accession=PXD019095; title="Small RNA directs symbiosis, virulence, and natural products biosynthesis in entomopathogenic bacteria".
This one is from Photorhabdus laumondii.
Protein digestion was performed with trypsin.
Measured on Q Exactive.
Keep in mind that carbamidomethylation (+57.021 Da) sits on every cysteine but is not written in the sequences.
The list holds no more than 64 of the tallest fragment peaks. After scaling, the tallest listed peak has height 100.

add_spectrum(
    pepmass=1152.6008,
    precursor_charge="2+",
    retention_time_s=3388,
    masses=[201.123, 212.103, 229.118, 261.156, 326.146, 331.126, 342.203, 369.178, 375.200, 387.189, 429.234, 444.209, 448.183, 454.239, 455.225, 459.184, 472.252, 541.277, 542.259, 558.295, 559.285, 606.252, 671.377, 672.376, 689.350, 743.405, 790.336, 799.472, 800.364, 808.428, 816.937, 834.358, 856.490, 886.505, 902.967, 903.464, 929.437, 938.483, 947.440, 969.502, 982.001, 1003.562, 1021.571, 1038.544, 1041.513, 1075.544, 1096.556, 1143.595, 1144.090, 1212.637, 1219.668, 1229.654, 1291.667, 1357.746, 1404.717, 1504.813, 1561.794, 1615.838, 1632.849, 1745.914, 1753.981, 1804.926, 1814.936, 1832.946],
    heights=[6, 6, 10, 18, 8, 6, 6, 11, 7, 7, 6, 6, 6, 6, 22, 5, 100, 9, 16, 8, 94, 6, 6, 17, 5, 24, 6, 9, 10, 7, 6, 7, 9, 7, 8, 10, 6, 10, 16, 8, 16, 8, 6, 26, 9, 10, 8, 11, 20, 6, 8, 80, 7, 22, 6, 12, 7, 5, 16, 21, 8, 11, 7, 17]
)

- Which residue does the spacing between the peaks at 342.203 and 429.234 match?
  That is a gap of 87.031, so it matches serine (S) (residue mass 87.032).

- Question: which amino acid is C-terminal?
  K, that is, lysine.

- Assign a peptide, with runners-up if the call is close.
  IDISAGDQFKPEFLAISPNNK
Match confidence: almost certain, 99%

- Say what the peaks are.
  201.123,a2
212.103,int PN
229.118,b2
261.156,y2
326.146,int PNN
331.126,int SAGD
342.203,b3
375.200,y3
387.189,int DISA
429.234,b4
448.183,int GDQF
454.239,y4-H2O
455.225,y4-NH3
472.252,y4
541.277,y5-H2O
542.259,y5-NH3
558.295,y10-NH3++
559.285,y5
671.377,int PEFLAI
672.376,y6
743.405,y7
856.490,y8
902.967,y16++
903.464,y16++ isotope
929.437,b9-H2O
938.483,y17++
947.440,b9
982.001,y18++
1003.562,y9
1038.544,y19++
1075.544,b10
1143.595,prec-H2O++
1144.090,prec-NH3++
1212.637,y11-NH3
1229.654,y11
1357.746,y12
1504.813,y13
1561.794,b14
1745.914,b16
1804.926,y16
1814.936,b17-H2O
1832.946,b17

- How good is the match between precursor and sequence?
  The calculated value is m/z 1152.5972, and the resulting error is +3.2 ppm.

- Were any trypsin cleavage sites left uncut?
  No missed sites.

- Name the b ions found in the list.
  b2, b3, b4, b9, b10, b14, b16 and b17.